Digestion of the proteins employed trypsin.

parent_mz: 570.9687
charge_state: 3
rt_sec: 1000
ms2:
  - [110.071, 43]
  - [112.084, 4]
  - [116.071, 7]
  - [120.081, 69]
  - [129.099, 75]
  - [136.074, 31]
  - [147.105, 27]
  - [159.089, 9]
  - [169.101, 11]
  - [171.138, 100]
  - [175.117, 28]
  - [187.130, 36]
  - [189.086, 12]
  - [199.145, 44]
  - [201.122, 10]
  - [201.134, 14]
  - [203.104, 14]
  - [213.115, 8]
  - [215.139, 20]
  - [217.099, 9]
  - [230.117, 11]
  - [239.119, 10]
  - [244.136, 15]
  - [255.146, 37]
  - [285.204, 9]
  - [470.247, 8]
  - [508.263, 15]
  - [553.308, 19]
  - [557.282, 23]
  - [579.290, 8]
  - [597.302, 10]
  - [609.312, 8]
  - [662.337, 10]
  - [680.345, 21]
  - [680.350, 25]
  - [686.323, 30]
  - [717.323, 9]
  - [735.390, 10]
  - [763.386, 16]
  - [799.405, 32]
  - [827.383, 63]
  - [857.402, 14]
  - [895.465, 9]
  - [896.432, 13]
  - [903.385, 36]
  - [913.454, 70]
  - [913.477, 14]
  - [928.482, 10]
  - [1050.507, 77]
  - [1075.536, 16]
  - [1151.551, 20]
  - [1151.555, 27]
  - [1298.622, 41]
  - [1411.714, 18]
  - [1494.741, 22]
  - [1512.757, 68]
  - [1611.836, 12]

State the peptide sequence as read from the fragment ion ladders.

A precursor at m/z 570.9687 with charge 3+ means a neutral mass of 1709.884 Da.

The y series is read from the C-terminus and starts from water plus a proton (19.018):
y1 175.117: +156.099 = R
y ion 470.247: +295.130 = an unresolved gap
y ion 557.282: +87.035 = S
y ion 686.323: +129.041 = E
y ion 799.405: +113.082 = L/I
y ion 913.454: +114.049 = N
y ion 1050.507: +137.053 = H
y ion 1151.555: +101.048 = T
y ion 1298.622: +147.067 = F
y ion 1411.714: +113.092 = L/I
y ion 1512.757: +101.043 = T
y ion 1611.836: +99.079 = V
Taking the last y ion from MH+ leaves 99.06 = V

Reading, N- to C-terminus: VVTLFTHNLES[295.130 Da]R (unresolved stretches are given as masses). L = Leu or Ile.

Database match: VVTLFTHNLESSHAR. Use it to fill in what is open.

295.130 = SHA (calculated 295.128)
The whole peptide comes to 1709.885 Da, against 1709.884 measured.

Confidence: confident, 99%
Matched peaks: 110.071 -> immonium H, 120.081 -> immonium F, 175.117 -> y1, 199.145 -> b2, 201.122 -> VT internal, 215.139 -> TL internal, 470.247 -> y4, 557.282 -> y5, 686.323 -> y6, 799.405 -> y7, 895.465 -> b8-NH3, 896.432 -> y8-NH3, 913.454 -> y8, 1050.507 -> y9, 1151.555 -> y10, 1298.622 -> y11, 1411.714 -> y12, 1494.741 -> y13-H2O, 1512.757 -> y13, 1611.836 -> y14